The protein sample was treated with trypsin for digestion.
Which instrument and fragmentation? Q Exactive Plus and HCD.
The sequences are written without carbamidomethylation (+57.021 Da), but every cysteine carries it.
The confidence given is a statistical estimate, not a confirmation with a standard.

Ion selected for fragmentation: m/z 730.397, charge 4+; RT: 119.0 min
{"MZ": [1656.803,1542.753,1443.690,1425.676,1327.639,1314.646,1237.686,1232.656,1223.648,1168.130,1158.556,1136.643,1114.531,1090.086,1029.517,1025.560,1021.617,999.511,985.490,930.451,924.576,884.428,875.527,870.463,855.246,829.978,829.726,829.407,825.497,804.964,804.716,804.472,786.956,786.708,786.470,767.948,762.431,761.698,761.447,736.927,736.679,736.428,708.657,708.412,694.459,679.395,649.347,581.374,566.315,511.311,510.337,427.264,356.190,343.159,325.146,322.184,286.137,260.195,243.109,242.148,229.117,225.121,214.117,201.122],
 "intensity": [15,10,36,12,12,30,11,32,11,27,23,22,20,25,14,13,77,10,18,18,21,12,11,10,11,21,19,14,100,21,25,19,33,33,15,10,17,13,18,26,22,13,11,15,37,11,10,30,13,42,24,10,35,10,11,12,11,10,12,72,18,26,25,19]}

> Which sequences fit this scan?
1. IQNVEGVEVTRIN[+0.9840]DLTDPVMLAHLLK (prob. 0.90)

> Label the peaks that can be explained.
int. VT (201.122) | int. NV (214.117) | b2-NH3 (225.121) | int. VE (229.117) | b2 (242.148) | int. QN (243.109) | y2 (260.195) | int. VEG (286.137) | int. LAH (322.184) | int. NVE-H2O (325.146) | int. NVE (343.159) | b3 (356.190) | y4 (510.337) | y9 2+ (511.311) | y5 (581.374) | int. PVMLAH (649.347) | y6 (694.459) | y7 (825.497) | y9 (1021.617) | y18 2+ (1025.560) | y19 2+ (1090.086) | y10 (1136.643) | y21 2+ (1168.130) | y22-H2O 2+ (1223.648) | y22 2+ (1232.656) | y11 (1237.686)

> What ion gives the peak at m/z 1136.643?
The ion y10 accounts for m/z 1136.643: the last 10 residues (DPVMLAHLLK), charge 1+.

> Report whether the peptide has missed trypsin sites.
Missed cleavages: 1; C-terminal to R11.